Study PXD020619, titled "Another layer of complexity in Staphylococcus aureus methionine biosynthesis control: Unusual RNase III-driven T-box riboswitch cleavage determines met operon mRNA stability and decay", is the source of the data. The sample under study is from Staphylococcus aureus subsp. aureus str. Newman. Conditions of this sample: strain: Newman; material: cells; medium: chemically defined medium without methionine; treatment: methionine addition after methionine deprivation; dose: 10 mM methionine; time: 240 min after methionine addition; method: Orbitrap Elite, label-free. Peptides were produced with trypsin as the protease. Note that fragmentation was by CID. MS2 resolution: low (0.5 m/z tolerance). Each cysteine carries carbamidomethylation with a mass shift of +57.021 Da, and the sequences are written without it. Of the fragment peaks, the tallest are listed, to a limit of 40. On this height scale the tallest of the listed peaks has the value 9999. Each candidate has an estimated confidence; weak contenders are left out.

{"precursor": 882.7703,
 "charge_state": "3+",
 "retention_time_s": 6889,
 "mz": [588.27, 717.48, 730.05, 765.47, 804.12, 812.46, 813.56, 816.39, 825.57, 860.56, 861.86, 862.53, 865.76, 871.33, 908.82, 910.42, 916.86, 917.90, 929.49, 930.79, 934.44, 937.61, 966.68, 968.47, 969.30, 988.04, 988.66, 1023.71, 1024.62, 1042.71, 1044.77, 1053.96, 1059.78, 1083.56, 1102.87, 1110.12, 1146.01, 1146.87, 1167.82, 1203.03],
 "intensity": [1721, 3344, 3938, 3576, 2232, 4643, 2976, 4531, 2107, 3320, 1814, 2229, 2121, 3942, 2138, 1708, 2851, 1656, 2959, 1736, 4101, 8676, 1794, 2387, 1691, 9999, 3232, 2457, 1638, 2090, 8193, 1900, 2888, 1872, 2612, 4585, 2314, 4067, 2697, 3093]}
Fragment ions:
812.46,y7
1083.56,y10
1023.71,y18²⁺
1102.87,y20²⁺
1146.01,y21²⁺
1203.03,y22²⁺
1044.77,b10
968.47,y9 or b18²⁺
813.56,y7 isotope
Best hit: ELLSSATVDQLKDYDGVTTMQFGK 0.90
Modified residues: none
Chemical formula: C115H184N28O41S
Share of listed intensity explained: 24%
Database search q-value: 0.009
Residues the ladder does not order: E1-L2, S5-A6, T7-Q10, L11-Y14, D15-V17, T18-K24